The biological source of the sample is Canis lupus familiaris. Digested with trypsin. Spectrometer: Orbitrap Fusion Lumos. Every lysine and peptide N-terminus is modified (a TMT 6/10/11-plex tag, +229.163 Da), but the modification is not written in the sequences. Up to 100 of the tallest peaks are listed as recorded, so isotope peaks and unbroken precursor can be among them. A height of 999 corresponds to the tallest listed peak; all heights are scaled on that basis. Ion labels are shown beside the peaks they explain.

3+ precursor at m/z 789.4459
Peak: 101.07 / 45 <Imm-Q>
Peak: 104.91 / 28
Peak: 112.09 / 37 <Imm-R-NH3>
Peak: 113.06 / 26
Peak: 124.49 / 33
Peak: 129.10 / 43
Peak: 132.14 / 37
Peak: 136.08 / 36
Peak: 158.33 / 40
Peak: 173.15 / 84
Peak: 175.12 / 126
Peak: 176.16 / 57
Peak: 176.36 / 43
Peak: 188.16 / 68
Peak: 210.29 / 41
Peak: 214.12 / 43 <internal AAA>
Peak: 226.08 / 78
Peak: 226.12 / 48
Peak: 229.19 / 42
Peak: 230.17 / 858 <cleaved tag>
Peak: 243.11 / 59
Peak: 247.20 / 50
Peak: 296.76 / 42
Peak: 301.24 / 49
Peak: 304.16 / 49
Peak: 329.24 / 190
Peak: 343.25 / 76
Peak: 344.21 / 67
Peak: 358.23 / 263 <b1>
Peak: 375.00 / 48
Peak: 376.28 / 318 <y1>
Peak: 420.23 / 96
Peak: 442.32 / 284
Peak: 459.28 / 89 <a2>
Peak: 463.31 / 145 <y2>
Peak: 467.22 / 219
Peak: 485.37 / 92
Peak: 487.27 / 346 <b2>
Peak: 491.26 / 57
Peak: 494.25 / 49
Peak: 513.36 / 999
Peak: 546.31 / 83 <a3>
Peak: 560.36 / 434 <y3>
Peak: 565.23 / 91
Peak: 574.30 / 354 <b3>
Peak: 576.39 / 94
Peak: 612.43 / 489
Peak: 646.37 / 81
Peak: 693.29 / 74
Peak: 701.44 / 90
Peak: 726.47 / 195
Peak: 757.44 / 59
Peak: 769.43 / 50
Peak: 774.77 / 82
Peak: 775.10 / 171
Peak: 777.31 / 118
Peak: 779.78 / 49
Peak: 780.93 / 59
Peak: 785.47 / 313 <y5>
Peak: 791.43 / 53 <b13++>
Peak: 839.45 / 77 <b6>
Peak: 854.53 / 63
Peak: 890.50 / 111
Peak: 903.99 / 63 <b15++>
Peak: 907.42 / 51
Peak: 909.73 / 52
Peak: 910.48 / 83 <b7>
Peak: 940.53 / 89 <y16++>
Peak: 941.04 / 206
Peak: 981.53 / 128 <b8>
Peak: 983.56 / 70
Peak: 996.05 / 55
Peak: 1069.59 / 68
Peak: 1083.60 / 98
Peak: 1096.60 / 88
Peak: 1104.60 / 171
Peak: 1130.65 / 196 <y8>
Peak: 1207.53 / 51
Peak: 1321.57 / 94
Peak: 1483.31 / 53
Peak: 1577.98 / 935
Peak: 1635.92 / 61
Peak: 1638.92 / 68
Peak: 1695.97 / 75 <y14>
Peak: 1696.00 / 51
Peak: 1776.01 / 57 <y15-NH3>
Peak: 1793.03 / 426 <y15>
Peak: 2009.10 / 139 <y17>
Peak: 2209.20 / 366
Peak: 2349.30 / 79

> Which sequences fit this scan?
1. QESPPAAAVRPFTPQPSK (very strong, 99%)

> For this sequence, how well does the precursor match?
Calculation gives m/z 789.4459, hence an error of 0.0 ppm.

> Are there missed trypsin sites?
There are none.

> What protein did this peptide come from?
Tumor protein p53 binding protein 2 (TP53BP2, A0A8P0NI18), residues 646 to 663; it is shared, with other genes numbering 1.

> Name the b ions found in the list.
b1, b2, b3, b6, b7, b8, b13 and b15.